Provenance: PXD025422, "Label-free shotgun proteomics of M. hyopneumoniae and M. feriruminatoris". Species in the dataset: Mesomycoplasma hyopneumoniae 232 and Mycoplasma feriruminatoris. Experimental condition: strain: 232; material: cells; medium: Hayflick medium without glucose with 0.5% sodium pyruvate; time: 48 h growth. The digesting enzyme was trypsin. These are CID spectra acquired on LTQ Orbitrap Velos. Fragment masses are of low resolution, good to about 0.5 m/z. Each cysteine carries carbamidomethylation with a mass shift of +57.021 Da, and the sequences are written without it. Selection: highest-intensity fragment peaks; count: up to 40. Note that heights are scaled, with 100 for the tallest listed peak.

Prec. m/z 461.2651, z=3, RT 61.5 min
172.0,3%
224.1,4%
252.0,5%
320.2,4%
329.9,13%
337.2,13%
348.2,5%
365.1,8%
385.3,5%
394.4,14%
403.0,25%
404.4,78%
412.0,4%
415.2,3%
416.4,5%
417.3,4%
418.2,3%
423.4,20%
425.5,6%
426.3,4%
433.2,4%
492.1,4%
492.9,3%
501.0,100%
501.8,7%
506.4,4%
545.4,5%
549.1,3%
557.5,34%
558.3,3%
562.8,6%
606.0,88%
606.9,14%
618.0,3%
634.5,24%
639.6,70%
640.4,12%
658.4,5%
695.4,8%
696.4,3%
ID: NGPINVELELKR
Match confidence: 99%
Chemical formula: C60H104N18O19; Theoretical neutral mass: 1380.7725 Da; Intensity explained: 63%; Backbone bonds with an ion: 8 of 11; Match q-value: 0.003; Organism: Mesomycoplasma hyopneumoniae; Order not shown by the fragments: N5-V6, L10-R12
Annotation: 501.0 y8++, 606.0 y10++, 404.4 y10+++, 557.5 y9++, 634.5 y11++, 423.4 y11+++, 394.4 y6++, 329.9 y5++, 365.1 b4-NH3+, 658.4 y5+, 545.4 y4+, 416.4 y3+